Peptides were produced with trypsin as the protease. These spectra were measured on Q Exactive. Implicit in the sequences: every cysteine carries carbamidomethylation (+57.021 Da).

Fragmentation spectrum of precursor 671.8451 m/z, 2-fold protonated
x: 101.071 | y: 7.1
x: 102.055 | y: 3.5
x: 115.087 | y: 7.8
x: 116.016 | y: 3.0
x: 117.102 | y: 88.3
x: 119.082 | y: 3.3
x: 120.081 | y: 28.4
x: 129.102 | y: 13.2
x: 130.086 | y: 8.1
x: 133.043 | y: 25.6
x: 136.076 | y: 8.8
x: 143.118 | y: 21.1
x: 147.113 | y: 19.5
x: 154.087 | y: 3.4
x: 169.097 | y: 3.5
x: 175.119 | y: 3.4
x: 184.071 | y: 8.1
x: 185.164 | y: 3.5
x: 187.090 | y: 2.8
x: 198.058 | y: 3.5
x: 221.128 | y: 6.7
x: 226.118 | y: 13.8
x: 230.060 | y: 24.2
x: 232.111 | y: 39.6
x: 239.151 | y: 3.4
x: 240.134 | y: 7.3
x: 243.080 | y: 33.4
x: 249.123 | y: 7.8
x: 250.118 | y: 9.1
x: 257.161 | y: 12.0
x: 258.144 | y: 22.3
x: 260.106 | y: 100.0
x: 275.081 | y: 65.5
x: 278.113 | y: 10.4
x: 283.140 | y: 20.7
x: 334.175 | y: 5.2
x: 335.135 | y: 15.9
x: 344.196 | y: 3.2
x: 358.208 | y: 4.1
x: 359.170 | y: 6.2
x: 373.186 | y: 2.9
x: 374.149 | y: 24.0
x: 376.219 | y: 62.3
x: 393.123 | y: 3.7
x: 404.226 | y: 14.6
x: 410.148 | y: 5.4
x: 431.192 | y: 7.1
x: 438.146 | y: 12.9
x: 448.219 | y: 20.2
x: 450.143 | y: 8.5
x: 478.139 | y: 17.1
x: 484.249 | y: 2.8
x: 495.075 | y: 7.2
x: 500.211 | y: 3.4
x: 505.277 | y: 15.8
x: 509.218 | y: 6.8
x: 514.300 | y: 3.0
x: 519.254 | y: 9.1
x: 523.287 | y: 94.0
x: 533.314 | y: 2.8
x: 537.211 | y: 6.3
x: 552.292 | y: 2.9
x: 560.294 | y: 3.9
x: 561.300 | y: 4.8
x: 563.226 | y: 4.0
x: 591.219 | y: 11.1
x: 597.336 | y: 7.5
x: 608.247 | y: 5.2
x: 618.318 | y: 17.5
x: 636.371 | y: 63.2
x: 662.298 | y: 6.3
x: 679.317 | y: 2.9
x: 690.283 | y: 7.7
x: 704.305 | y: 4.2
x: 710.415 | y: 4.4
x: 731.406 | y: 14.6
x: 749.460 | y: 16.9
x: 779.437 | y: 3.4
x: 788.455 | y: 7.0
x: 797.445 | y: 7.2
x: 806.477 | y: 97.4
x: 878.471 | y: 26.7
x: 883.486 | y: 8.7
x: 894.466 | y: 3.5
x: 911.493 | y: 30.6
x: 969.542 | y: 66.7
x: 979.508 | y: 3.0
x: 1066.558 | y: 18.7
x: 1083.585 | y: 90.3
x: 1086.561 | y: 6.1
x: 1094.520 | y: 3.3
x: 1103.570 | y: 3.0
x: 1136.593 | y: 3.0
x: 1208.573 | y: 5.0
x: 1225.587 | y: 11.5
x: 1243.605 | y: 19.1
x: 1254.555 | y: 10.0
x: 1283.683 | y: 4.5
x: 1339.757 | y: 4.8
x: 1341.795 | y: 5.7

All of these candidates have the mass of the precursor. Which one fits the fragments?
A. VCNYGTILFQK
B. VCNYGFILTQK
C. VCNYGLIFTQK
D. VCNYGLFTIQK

Answer: C (VCNYGLIFTQK). Matched b and y ion counts: 9 for A, 10 for B, 12 for C and 10 for D.

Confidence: 99%
What each peak is: {"b2": 260.106, "y7": 806.477, "y4": 523.287, "y9": 1083.585, "y8": 969.542, "CN internal": 275.081, "y5": 636.371, "y3": 376.219, "a2": 232.111, "immonium F": 120.081, "immonium C(cam)": 133.043, "b3": 374.149, "y2-NH3": 258.144, "NYGL internal": 448.219, "y1": 147.113, "y10": 1243.605, "y9-NH3": 1066.558, "y6": 749.460, "NYG internal": 335.135, "y4-H2O": 505.277, "y1-H2O": 129.102, "CNY internal": 438.146, "y2-H2O": 257.161, "NY internal": 278.113, "NY-CO internal": 250.118, "immonium Y": 136.076, "y1-NH3": 130.086, "FT internal": 249.123, "immonium Q": 101.071, "a4": 509.218, "FT-CO internal": 221.128, "b4": 537.211, "YGL internal": 334.175, "y3-H2O": 358.208}